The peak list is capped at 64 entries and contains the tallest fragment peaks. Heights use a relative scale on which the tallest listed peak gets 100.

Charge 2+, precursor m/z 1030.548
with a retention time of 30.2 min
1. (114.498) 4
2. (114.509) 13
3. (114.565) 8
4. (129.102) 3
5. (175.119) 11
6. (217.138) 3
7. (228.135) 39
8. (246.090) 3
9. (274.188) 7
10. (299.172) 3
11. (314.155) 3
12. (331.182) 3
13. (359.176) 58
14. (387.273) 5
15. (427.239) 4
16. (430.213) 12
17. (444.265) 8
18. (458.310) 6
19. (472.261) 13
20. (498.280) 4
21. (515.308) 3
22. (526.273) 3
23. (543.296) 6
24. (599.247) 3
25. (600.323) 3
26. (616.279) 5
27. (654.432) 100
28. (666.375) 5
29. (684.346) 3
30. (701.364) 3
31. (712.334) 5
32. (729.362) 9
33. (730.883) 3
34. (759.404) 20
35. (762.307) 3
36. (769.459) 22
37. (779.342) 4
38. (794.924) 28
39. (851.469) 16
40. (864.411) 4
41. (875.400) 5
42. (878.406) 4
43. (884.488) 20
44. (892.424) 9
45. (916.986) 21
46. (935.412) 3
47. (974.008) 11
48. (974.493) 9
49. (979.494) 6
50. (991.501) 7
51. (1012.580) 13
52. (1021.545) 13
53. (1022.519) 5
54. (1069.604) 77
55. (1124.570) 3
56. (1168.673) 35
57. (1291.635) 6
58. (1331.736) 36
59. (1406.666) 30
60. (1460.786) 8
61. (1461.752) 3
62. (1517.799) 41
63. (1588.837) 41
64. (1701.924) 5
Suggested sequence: LNMIAGEYVGKDDPVAIVR (0.99)
Molecular formula: C91H150N24O28S | Explained intensity: 88% | Bonds covered: 17 of 18 | Species: Methanococcus maripaludis | Measured neutral mass: 2059.081 Da
Assignments: 175.12 y1; 274.19 y2; 387.27 y3; 458.31 y4; 654.43 y6; 769.46 y7; 884.49 y8; 1012.58 y9; 1069.60 y10; 1168.67 y11; 1331.74 y12; 666.38 y12^2+; 1460.79 y13; 1517.80 y14; 759.40 y14^2+; 1588.84 y15; 794.92 y15^2+; 1701.92 y16; 851.47 y16^2+; 916.99 y17^2+; 974.01 y18^2+; 228.14 b2; 359.18 b3; 472.26 b4; 543.30 b5; 600.32 b6; 729.36 b7; 892.42 b8; 991.50 b9; 1291.64 b12; 1406.67 b13; 498.28 y9-NH3^2+; 526.27 b5-NH3; 712.33 b7-NH3; 875.40 b8-NH3; 331.18 a3; 444.27 a4; 701.36 a7; 1021.55 parent-H2O^2+; 246.09 internal NM; 430.21 internal NMIA

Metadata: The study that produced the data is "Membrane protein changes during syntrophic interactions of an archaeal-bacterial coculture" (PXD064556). The study covers Nitratidesulfovibrio vulgaris str. Hildenborough and Methanococcus maripaludis S2. The sample: treatment: monoculture; material: whole cells; medium: CCMA medium, anaerobic, 37 °C; time: stationary phase. The peptides come from proteins digested with trypsin. The instrument was Orbitrap Exploris 480, and the fragmentation method was HCD.